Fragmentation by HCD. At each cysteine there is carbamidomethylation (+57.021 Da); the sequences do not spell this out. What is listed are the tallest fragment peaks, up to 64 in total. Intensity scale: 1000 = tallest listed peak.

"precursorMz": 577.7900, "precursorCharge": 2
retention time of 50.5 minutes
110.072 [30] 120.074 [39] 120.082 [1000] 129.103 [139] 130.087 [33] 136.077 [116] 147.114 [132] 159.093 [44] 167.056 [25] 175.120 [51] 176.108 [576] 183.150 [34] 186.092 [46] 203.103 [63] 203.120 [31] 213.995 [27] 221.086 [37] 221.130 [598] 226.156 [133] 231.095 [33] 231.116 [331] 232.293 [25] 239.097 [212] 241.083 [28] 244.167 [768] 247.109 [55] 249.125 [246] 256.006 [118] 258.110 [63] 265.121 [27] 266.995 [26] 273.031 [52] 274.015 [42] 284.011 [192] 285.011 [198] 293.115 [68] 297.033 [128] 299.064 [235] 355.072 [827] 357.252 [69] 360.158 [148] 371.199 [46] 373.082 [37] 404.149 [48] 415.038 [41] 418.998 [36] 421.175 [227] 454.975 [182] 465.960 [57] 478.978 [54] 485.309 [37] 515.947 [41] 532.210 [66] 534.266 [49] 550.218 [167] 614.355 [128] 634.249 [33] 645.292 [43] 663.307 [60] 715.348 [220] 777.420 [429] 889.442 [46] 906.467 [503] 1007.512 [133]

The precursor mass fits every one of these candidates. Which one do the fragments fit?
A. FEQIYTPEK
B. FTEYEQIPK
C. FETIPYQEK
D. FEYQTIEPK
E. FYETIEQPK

B.

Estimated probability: 90%
Fragment annotation: imm. F 120.08; y2 244.17; a2 221.13; y7 906.47; y6 777.42; b2-H2O 231.12; b2 249.13; internal-YEQ 421.18; internal-EYEQ 550.22; b3-H2O 360.16; y1-H2O 129.10; y8 1007.51; y2-H2O 226.16; y1 147.11; y5 614.36; imm. Y 136.08; y3 357.25; internal-EY 293.12; internal-EQ 258.11; y7-NH3 889.44; y4 485.31; y1-NH3 130.09; internal-EY-CO 265.12